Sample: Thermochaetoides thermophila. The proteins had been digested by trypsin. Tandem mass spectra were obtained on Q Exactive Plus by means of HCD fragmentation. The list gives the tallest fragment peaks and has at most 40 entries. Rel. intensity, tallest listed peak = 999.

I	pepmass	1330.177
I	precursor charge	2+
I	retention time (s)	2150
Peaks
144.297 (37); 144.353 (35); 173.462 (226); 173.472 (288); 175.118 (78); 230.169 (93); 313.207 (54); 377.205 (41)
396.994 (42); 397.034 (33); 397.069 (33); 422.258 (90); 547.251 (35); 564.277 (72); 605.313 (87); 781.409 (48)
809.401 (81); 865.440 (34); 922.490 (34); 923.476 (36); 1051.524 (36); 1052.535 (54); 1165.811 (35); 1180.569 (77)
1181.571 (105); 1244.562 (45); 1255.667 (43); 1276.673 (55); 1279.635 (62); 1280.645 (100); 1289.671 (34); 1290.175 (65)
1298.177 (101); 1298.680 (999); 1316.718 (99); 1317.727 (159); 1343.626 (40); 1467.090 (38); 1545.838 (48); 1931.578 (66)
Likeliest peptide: [TMT6plex]-M[Oxidation]YEGFLEEVPLLQSLTPYER (prob. 0.90)
Molecular formula: C119[13C]4H188N25[15N]O37S
Monoisotopic mass: 2658.3454 Da
Backbone bonds with an ion: 6 of 19
Source protein: cAMP-dependent protein kinase regulatory subunit (CTHT_0052350, G0SDM9)
Protein positions: 254-273
Organism: Chaetomium thermophilum
Precursor neutral mass: 2658.339 Da
Fragment ions:
y11 isotope	1317.727
b8-CH4SO isotope	1181.571
prec-CH4SO^2	1298.177
y11	1316.718
cleaved tag	230.169
b3-CH4SO	605.313
b5-CH4SO	809.401
y1	175.118
b8-CH4SO	1180.569
y4	564.277
b9-CH4SO	1279.635
b8	1244.562
b1	377.205
b9	1343.626
b7-CH4SO	1051.524
y4-NH3	547.251
b6-CH4SO	922.490
y7	865.440